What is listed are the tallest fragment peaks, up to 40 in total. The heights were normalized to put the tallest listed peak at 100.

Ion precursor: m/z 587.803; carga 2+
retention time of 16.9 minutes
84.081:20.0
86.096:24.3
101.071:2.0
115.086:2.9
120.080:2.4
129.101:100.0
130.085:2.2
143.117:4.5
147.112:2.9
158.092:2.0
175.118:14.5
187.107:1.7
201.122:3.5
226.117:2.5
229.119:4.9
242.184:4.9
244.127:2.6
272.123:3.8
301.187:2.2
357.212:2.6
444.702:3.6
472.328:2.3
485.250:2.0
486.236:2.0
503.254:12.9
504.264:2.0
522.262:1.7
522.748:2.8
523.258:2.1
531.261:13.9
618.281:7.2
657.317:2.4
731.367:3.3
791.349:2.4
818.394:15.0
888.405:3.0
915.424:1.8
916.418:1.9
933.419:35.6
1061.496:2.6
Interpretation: IKDSLDQAER (prob. 99%)
Elemental formula: C48H83N15O19
Theoretical neutral mass: 1173.5990 Da
Intensity explained: 53%
Cleavages seen: 7 of 9
Source protein: ATP synthase subunit b (atpF, A0A0K2GI75)
Position in protein: 46-55
Measured neutral mass: 1173.591 Da
Labelled peaks:
175.118: y1
503.254: y4
618.281: y5
731.367: y6
818.394: y7
933.419: y8
531.261: y9(2+)
242.184: b2
357.212: b3
158.092: y1-NH3
522.748: y9-NH3(2+)
201.122: SL internal
229.119: LD internal
244.127: KD internal
84.081: imm(K-NH3)
86.096: imm(L/I)
101.071: imm(Q)

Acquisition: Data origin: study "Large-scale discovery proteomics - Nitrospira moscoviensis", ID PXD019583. The sample analysed here came from Nitrospira moscoviensis. The protease used was trypsin. The experiment used Q Exactive as its mass spectrometer.